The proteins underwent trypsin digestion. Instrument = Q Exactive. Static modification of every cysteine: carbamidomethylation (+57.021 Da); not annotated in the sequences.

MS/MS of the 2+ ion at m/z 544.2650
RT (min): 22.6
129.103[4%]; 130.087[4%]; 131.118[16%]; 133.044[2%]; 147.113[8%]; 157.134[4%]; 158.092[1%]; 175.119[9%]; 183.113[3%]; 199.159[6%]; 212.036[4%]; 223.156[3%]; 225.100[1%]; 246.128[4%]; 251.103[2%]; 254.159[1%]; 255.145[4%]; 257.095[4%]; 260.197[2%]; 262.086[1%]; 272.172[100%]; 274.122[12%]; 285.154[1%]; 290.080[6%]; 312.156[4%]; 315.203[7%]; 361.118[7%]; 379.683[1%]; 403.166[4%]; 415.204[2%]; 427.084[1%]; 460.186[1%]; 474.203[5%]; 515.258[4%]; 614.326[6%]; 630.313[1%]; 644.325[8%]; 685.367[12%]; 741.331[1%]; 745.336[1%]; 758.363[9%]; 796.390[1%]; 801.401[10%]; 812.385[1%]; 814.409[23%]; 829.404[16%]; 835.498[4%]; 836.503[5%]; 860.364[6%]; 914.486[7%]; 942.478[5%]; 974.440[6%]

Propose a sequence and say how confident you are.
LCEAVQDPR (high)

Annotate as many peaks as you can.
133.044 (C(cam) immonium) | 158.092 (y1-NH3) | 175.119 (y1) | 246.128 (a2) | 255.145 (y2-NH3) | 262.086 (internal CE-CO) | 272.172 (y2) | 274.122 (b2) | 290.080 (internal CE) | 361.118 (internal CEA) | 403.166 (b3) | 460.186 (internal CEAV) | 474.203 (b4) | 515.258 (y4) | 614.326 (y5) | 685.367 (y6) | 796.390 (y7-H2O) | 814.409 (y7) | 974.440 (y8)
Probably co-isolated: ILDDGEEPAK (2+, m/z 543.77): 147.113 (y1) | 315.203 (y3) | 630.313 (y6) | 745.336 (y7) | 860.364 (y8)